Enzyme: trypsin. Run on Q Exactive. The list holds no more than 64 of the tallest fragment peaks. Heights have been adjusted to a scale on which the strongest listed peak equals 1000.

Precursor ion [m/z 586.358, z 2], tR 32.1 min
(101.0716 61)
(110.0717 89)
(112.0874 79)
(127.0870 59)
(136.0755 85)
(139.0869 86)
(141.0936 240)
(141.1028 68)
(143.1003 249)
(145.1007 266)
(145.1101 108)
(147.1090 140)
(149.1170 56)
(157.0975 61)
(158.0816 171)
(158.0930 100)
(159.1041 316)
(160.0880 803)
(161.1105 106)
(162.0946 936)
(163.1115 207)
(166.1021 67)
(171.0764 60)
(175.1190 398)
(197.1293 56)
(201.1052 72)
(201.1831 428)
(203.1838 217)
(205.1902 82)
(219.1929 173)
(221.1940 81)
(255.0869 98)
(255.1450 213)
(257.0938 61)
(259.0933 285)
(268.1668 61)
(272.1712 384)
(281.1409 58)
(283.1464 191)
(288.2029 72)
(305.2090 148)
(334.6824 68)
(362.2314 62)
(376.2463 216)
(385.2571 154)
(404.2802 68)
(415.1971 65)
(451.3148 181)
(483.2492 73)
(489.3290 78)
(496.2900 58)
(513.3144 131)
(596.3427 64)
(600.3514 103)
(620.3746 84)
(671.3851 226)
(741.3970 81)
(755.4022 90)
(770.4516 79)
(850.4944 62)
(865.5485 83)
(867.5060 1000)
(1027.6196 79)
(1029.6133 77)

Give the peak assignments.
175.12 is y1 +R, 272.17 is y2 +P, 385.26 is y3 +L, 513.31 is y4 +Q, 600.35 is y5 +S, 671.39 is y6 +A, 770.45 is y7 +V, 158.09 is y1-NH3, 255.15 is y2-NH3, 496.29 is y4-NH3, 101.07 is Imm-Q, 112.09 is Imm-R-NH3

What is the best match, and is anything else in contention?
[+304.2054]-PVASQLPR, 0.99